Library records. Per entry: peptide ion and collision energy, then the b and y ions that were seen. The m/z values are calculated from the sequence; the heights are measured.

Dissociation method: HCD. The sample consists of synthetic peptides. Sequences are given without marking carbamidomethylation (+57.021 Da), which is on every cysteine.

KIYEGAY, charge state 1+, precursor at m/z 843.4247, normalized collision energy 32
182.081	98 [y1]
242.186	18 [b2]
253.118	24 [y2]
310.140	51 [y3]
405.250	80 [b3]
439.182	29 [y4]
534.292	58 [b4]
591.314	29 [b5]
602.246	56 [y5]
662.351	100 [b6]

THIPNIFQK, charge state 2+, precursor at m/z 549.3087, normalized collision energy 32
147.113	5 [y1]
239.114	100 [b2]
275.171	7 [y2]
325.187	17 [y5 2+]
352.198	50 [b3]
422.240	13 [y3]
498.785	3 [y8 2+]
535.324	4 [y4]
563.294	4 [b5]
649.367	5 [y5]
676.378	7 [b6]
746.420	77 [y6]
823.446	3 [b7]
859.504	26 [y7]

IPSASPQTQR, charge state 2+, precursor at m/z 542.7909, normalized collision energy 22
211.144	7 [b2]
369.213	3 [b4]
456.245	7 [b5]
486.249	100 [y9 2+]
629.337	10 [y5]
716.369	7 [y6]
874.438	13 [y8]

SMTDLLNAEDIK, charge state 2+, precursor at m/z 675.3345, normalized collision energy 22
147.113	26 [y1]
219.080	54 [b2]
260.197	16 [y2]
320.127	17 [b3]
375.224	19 [y3]
435.154	23 [b4]
504.266	13 [y4]
548.238	37 [b5]
566.298	49 [y10 2+]
575.304	27 [y5]
631.818	6 [y11 2+]
661.323	27 [b6]
689.346	91 [y6]
775.365	7 [b7]
802.430	96 [y7]
915.515	32 [y8]
975.445	6 [b9]
1030.542	41 [y9]
1090.472	8 [b10]
1131.589	100 [y10]
1203.556	8 [b11]

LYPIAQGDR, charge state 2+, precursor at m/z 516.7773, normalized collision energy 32
175.119	8 [y1]
277.155	9 [b2]
347.167	5 [y3]
374.207	1 [b3]
378.704	95 [y7 2+]
460.235	4 [y8 2+]
475.226	10 [y4]
546.263	76 [y5]
659.347	24 [y6]
756.400	100 [y7]
919.463	2 [y8]

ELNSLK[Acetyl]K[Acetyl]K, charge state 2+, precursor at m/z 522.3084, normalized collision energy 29
147.113	11 [y1]
243.134	31 [b2]
300.708	2 [y4 2+]
317.218	3 [y2]
344.224	3 [y5 2+]
357.177	9 [b3]
401.245	12 [y6 2+]
487.324	100 [y3]
600.408	54 [y4]
687.440	75 [y5]
801.483	90 [y6]
914.567	3 [y7]

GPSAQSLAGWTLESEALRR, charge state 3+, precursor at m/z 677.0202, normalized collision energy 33
155.081	20 [b2]
175.119	13 [y1]
242.114	19 [b3]
313.151	7 [b4]
366.212	3 [y6 2+]
441.209	4 [b5]
515.341	4 [y4]
537.799	3 [y9 2+]
630.838	5 [y10 2+]
641.325	1 [b7]
659.349	23 [y11 2+]
694.868	43 [y12 2+]
731.416	5 [y6]
751.410	31 [y13 2+]
794.926	100 [y14 2+]
858.955	58 [y15 2+]
860.458	10 [y7]
894.474	43 [y16 2+]
937.990	61 [y17 2+]
973.543	2 [y8]
1074.590	2 [y9]
1317.691	1 [y11]

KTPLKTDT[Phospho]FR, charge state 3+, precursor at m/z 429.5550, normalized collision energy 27
175.119	15 [y1]
230.150	14 [b2]
322.187	39 [y2]
360.142	5 [y5 2+]
440.287	11 [b4]
529.258	100 [y8 2+]
579.781	26 [y9 2+]
618.228	9 [y4]
719.276	30 [y5]
847.371	21 [y6]
960.455	6 [y7]

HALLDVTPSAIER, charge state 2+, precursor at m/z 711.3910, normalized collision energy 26
175.119	12 [y1]
209.103	100 [b2]
322.187	31 [b3]
435.271	25 [b4]
550.298	25 [b5]
649.367	12 [b6]
672.367	31 [y6]
750.414	12 [b7]
773.415	31 [y7]
872.484	25 [y8]
987.511	44 [y9]
1100.595	44 [y10]
1213.679	75 [y11]
1247.663	6 [b12]
1284.716	12 [y12]

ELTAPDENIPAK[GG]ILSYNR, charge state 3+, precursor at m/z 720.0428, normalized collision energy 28
175.119	4 [y1]
243.134	17 [b2]
289.162	3 [y2]
344.182	12 [b3]
415.219	4 [b4]
452.225	7 [y3]
504.285	3 [y7 2+]
539.257	27 [y4]
539.804	2 [y8 2+]
588.330	39 [y9 2+]
644.872	3 [y10 2+]
652.341	31 [y5]
701.894	2 [y11 2+]
765.425	21 [y6]
766.415	9 [y12 2+]
823.928	5 [y13 2+]
870.384	2 [b8]
872.455	100 [y14 2+]
907.973	15 [y15 2+]
958.497	13 [y16 2+]
983.468	4 [b9]
1007.563	5 [y7]
1078.600	5 [y8]
1175.653	87 [y9]
1288.737	4 [y10]
1402.780	3 [y11]

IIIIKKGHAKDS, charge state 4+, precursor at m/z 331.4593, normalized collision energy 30
106.050	12 [y1]
221.077	14 [y2]
227.175	39 [b2]
279.138	3 [y5 2+]
307.648	3 [y6 2+]
349.172	19 [y3]
366.221	17 [y10 3+]
371.696	15 [y7 2+]
403.915	9 [y11 3+]
420.209	22 [y4]
435.743	95 [y8 2+]
492.285	100 [y9 2+]
548.827	43 [y10 2+]
557.268	11 [y5]
614.289	36 [y6]
742.384	72 [y7]
870.479	38 [y8]
983.563	4 [y9]

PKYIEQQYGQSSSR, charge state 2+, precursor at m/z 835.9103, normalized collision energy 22
226.155	61 [b2]
349.183	7 [y3]
389.218	43 [b3]
436.215	32 [y4]
502.302	36 [b4]
564.274	8 [y5]
621.295	45 [y6]
631.345	57 [b5]
723.336	11 [y12 2+]
759.404	30 [b6]
784.358	46 [y7]
787.384	46 [y13 2+]
887.462	26 [b7]
912.417	43 [y8]
1040.476	71 [y9]
1050.526	34 [b8]
1169.518	83 [y10]
1235.605	25 [b10]
1282.602	49 [y11]
1322.638	8 [b11]
1445.666	100 [y12]

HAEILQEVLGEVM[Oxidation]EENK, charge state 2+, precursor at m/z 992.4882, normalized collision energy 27
209.103	100 [b2]
261.156	35 [y2]
338.146	59 [b3]
390.198	12 [y3]
451.230	82 [b4]
519.241	18 [y4]
564.314	71 [b5]
666.276	29 [y5]
692.373	41 [b6]
765.345	29 [y6]
821.415	59 [b7]
894.387	12 [y7]
920.484	88 [b8]
951.409	88 [y8]
1033.568	82 [b9]
1064.493	59 [y9]
1090.589	18 [b10]
1163.561	29 [y10]
1219.632	29 [b11]
1292.604	35 [y11]
1318.700	24 [b12]
1420.662	35 [y12]
1533.746	35 [y13]
1646.831	12 [y14]
1723.821	6 [b15]
1775.873	18 [y15]